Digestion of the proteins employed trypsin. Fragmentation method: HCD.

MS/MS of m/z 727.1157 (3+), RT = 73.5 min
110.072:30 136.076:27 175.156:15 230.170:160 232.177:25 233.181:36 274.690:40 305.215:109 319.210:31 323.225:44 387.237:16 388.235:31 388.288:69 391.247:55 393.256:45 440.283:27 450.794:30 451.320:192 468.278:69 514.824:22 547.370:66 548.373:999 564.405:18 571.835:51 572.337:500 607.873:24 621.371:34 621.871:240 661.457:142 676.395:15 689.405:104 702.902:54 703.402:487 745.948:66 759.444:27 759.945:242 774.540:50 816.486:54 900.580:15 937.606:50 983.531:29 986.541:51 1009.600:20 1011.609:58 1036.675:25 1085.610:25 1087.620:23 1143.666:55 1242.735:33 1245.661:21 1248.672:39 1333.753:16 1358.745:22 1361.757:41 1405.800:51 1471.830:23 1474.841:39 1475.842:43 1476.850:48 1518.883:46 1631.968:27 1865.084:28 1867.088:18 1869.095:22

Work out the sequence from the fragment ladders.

The precursor sits at m/z 727.1157 with charge 3+, so the neutral mass is 2178.325 Da.

y ladder (C-terminus first), start = water + proton (19.018):
y1 451.320: +432.302 = K(+304.21)
y2 548.373: +97.053 = P
y3 661.457: +113.084 = L/I
y4 774.540: +113.083 = L/I
y5 937.606: +163.066 = Y
y6 1036.675: +99.069 = V
Remaining mass between the last y ion and MH+: 1142.66 = a gap, not read here

b ions, from the N-terminus, starting at a proton (1.007):
b1 468.278: +467.271 = Y with the terminal +304.21
b2 900.580: +432.302 = K(+304.21)
b4 1143.666: +243.086 = maybe D + Q, or E + N, or G + W; order not shown
b5 1242.735: +99.069 = V
b6 1405.800: +163.065 = Y
b7 1518.883: +113.083 = L/I
b8 1631.968: +113.085 = L/I
Whole peptide (MH+, less water) minus the last b ion: 529.35 = maybe K(+304.21) + P; order not shown

The steps fix [+304.2071]-YK[+304.2071](243.086 Da)VYLLPK[+304.2071], where a mass stands for residues that they leave open. Leu and Ile weigh the same, so both are written L.

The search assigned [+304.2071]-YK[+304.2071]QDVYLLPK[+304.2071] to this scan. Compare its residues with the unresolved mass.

Gap 243.086 -> QD (243.086)
The whole peptide comes to 2178.323 Da, against 2178.325 measured.

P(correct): 0.99
Peak labels:
- 136.076: immonium Y
- 274.690: y2 2+
- 305.215: intact tag
- 440.283: a1
- 450.794: b2 2+
- 451.320: y1
- 468.278: b1
- 514.824: b3 2+
- 548.373: y2
- 572.337: b4 2+
- 621.871: b5 2+
- 661.457: y3
- 676.395: int K[+304.2071]QD
- 703.402: b6 2+
- 759.945: b7 2+
- 774.540: y4
- 816.486: b8 2+
- 900.580: b2
- 937.606: y5
- 1011.609: b3-NH3
- 1036.675: y6
- 1143.666: b4
- 1242.735: b5
- 1405.800: b6
- 1518.883: b7
- 1631.968: b8